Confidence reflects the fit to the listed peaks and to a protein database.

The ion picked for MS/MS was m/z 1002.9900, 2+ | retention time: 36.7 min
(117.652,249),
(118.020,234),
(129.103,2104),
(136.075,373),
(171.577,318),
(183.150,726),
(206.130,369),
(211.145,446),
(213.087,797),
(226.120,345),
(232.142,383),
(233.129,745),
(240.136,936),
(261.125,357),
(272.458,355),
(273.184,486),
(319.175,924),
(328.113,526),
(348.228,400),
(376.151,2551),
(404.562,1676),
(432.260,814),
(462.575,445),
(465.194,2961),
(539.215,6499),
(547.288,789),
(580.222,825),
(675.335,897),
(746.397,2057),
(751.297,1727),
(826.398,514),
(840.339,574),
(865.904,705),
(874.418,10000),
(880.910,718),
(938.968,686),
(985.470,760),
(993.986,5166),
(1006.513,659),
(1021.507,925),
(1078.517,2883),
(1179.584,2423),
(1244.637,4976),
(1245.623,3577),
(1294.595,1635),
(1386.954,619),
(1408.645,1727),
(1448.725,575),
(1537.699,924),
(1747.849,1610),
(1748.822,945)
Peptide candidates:
* EKPLENDTGFQAQDISGR: high, 99%
Modifications: none; Error: +5.3 ppm; Matched intensity: 46%; Bonds covered: 12 of 17; Stretches of unproven order: E1-K2, P3-L4, F10-A12, G17-R18
Annotated peaks:
int. PL-CO 183.150
int. PL 211.145
y2 232.142
b2-H2O 240.136
y3 319.175
y4 432.260
y5 547.288
y6 675.335
b7 826.398
y16-NH3++ 865.904
y16++ 874.418
precursor-H2O++ 993.986
y9 1021.507
y10 1078.517
y11 1179.584
y12 1294.595
y13 1408.645
y14 1537.699
y16 1747.849

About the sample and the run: Sample: Homo sapiens. Proteolysis: trypsin. Fragmented by HCD.